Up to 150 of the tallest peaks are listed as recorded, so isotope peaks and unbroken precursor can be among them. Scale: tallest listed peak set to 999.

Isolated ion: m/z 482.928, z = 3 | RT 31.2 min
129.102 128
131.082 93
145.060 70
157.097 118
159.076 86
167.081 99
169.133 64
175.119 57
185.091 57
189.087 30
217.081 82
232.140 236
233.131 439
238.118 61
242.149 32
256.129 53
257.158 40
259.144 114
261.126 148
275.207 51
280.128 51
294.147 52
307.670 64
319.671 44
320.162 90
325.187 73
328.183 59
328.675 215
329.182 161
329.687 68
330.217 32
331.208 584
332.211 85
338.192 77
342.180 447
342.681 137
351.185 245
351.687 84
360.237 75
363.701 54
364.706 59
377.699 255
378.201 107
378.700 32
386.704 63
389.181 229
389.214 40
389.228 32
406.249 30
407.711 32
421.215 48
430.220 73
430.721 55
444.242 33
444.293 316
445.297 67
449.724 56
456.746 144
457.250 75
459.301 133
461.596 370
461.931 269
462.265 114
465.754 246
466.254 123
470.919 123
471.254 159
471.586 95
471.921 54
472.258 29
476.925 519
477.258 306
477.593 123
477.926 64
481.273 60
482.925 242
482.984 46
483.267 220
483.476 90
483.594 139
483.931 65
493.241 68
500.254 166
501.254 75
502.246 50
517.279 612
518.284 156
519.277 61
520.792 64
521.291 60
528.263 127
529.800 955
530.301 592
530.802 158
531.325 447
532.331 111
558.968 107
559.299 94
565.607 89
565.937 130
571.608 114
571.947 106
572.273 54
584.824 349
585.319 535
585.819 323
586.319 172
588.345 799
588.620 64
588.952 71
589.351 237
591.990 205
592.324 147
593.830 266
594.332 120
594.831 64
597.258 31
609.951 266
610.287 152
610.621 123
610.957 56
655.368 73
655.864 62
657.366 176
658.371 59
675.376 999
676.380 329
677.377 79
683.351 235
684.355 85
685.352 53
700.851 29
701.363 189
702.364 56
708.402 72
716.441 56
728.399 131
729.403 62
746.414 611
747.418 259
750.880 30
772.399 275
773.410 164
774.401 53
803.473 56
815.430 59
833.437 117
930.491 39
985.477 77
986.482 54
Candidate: KM(ox)IQPSASGSLVGR (high)
Monoisotopic mass: 1445.7660 Da | Source protein: Geminin (GMNN, O75496) | Organism: Homo sapiens | Precursor neutral mass: 1445.762 Da | Order taken from the database: K1-Q4
Interpreted peaks: 675.376 y7 | 588.345 y6 | 517.279 b4 | 746.414 y8 | 331.208 y3 | 476.925 parent-H2O^3 | 531.325 y5 | 342.180 b6-H2O^2 | 233.131 M(ox)I-CO internal | 461.596 parent-CH4SO^3 | 676.380 y7 13C | 444.293 y4 | 477.258 parent-H2O^3 13C | 772.399 b7 | 461.931 parent-CH4SO^3 13C | 747.418 y8 13C | 377.699 b7-H2O^2 | 465.754 y10^2 | 351.185 b6^2 | 482.925 parent^3 | 589.351 y6 13C | 232.140 y2 | 683.351 b6-H2O | 701.363 b6 | 657.366 y7-H2O | 500.254 b4-NH3 | 518.284 b4 13C | 261.126 M(ox)I internal | 456.746 y10-H2O^2 | 342.681 b6-H2O^2 13C | 728.399 y8-H2O | 129.102 VG-CO internal | 466.254 y10^2 13C | 477.593 parent-H2O^3 13C2 | 157.097 VG internal | 259.144 b4^2 | 462.265 parent-CH4SO^3 13C2 | 532.331 y5 13C | 378.201 b7-H2O^2 13C | 167.081 PS-H2O internal | 131.082 SA-CO internal | 159.076 SA internal | 684.355 b6-H2O 13C | 332.211 y3 13C | 351.687 b6^2 13C | 985.477 b10-H2O | 338.192 y7^2 | 501.254 b4-NH3 13C | 457.250 y10-H2O^2 13C | 430.220 b8^2 | 708.402 b7-CH4SO | 145.060 SG internal | 493.241 b10-H2O^2 | 445.297 y4 13C | 477.926 parent-H2O^3 13C3 | 307.670 b5^2 | 386.704 b7^2 | 729.403 y8-H2O 13C | 238.118 PSA-H2O internal | 658.371 y7-H2O 13C | 364.706 y8-H2O^2 | 815.430 y9-H2O | 185.091 PS internal | 175.119 y1 | 449.724 b9-H2O^2 | 702.364 b6 13C | 430.721 b8^2 13C | 986.482 b10-H2O 13C | 256.129 PSA internal | 502.246 b10^2 | 421.215 b8-H2O^2 | 257.158 y5-H2O^2 | 930.491 y10 | 242.149 IQ internal | 378.700 b7-H2O^2 13C2

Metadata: Source organism: Homo sapiens. Precursors were fragmented using HCD.